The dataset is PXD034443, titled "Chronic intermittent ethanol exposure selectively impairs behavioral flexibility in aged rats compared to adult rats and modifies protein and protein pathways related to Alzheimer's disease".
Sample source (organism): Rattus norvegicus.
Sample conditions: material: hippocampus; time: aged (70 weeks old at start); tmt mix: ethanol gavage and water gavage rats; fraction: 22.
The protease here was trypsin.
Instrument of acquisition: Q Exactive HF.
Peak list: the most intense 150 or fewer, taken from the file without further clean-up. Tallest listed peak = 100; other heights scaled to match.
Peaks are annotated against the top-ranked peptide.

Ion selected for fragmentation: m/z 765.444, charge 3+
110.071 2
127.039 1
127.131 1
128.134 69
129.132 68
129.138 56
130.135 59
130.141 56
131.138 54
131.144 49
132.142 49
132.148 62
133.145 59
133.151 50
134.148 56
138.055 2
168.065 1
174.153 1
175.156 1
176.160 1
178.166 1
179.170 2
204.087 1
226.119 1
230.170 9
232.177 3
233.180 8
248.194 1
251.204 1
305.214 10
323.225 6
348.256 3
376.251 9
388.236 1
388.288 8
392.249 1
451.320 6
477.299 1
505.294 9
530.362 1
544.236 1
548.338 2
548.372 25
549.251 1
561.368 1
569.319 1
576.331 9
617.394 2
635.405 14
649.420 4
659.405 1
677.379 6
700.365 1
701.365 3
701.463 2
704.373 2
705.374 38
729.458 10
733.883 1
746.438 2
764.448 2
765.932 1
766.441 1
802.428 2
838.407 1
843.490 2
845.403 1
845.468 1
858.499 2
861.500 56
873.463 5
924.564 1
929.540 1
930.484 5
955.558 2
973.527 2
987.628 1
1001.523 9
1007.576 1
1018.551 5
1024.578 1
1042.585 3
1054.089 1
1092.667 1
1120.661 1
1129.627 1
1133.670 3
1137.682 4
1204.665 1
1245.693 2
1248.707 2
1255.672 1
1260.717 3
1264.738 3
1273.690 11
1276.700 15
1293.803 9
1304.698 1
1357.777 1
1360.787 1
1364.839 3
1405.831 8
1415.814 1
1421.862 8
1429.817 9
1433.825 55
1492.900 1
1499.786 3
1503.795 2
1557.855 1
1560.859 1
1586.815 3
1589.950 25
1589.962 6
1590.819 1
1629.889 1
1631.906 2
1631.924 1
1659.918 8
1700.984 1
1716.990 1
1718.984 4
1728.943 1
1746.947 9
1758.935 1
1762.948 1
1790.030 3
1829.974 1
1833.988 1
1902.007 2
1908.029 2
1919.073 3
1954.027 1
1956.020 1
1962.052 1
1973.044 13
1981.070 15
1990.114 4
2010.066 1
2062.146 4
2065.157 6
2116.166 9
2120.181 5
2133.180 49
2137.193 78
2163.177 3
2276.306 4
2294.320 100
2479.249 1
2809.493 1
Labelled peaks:
* 451.320 = y1
* 548.372 = y2
* 635.405 = y3
* 861.500 = y5
* 1293.803 = y6
* 1364.839 = y7
* 1421.862 = y8
* 1492.900 = y9
* 1589.950 = y10
* 1718.984 = y11
* 1790.030 = y12
* 1919.073 = y13
* 376.251 = b1
* 505.294 = b2
* 576.331 = b3
* 705.374 = b4
* 802.428 = b5
* 873.463 = b6
* 930.484 = b7
* 1001.523 = b8
* 1433.825 = b9
* 1659.918 = b11
* 1746.947 = b12
* 530.362 = y2-H2O
* 617.394 = y3-H2O
* 746.438 = y4-H2O
* 843.490 = y5-H2O
* 1700.984 = y11-H2O
* 1415.814 = b9-H2O
* 1728.943 = b12-H2O
* 348.256 = a1
* 477.299 = a2
* 548.338 = a3
* 677.379 = a4
* 845.468 = a6
* 973.527 = a8
* 1405.831 = a9
* 1631.924 = a11
* 2294.320 = prec
* 226.119 = PAG internal
* 561.368 = GAK(tmtpro) internal
* 659.405 = K(tmtpro)PE internal
* 729.458 = PAGAK(tmtpro) internal
* 305.214 = whole tag
* 127.131 = tag reporter
* 128.134 = tag reporter
* 129.132 = tag reporter
* 129.138 = tag reporter
* 130.135 = tag reporter
* 130.141 = tag reporter
* 131.138 = tag reporter
* 131.144 = tag reporter
* 132.142 = tag reporter
* 132.148 = tag reporter
* 133.145 = tag reporter
* 133.151 = tag reporter
* 134.148 = tag reporter
Call: (tmtpro)-AEAEPAGAK(tmtpro)PESPK(tmtpro), near certain
Chemical formula: C83[13C]21H171N19[15N]6O31 | Calculated monoisotopic mass: 2293.3099 Da | Explained intensity: 76% | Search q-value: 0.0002 | Measured neutral mass: 2293.310 Da | Order not fixed by the main ion series: P10-E11